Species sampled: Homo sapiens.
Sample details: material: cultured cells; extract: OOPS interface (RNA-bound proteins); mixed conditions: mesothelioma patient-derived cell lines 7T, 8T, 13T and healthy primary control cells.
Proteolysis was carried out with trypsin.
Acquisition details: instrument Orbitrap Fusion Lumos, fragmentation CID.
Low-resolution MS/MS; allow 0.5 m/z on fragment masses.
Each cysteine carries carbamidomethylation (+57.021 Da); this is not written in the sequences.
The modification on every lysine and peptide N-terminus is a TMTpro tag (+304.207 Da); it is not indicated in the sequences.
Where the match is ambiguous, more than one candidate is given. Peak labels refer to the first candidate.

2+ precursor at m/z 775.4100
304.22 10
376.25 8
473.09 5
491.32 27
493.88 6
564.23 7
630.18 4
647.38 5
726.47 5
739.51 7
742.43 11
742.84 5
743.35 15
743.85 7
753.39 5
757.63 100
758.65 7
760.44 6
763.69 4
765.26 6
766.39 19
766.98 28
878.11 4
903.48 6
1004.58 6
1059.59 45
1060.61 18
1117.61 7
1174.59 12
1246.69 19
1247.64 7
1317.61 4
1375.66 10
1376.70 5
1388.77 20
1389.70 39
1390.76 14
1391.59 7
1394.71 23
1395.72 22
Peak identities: y2 (304.22) | y5 (647.38) | y6 (760.44) | y9 (1059.59) | y10 (1174.59) | b1 (376.25) | b2 (491.32) | b6 (903.48) | b7 (1004.58) | b8 (1117.61) | b9 (1246.69) | b10 (1375.66) | y6-H2O (742.43) | y6-NH3 (743.35) | prec-H2O²⁺ (766.39) | y9 13C (1060.61) | b9 13C (1247.64) | b10 13C (1376.70)
Hits:
  ADGNQLTLEER - near certain
Theoretical neutral mass: 1548.8068 Da
Error: -0.9 ppm
Matched intensity: 42%
Bond coverage: 8 of 10
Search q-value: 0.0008
Protein's organism: Homo sapiens
Stretches of unproven order: G3-Q5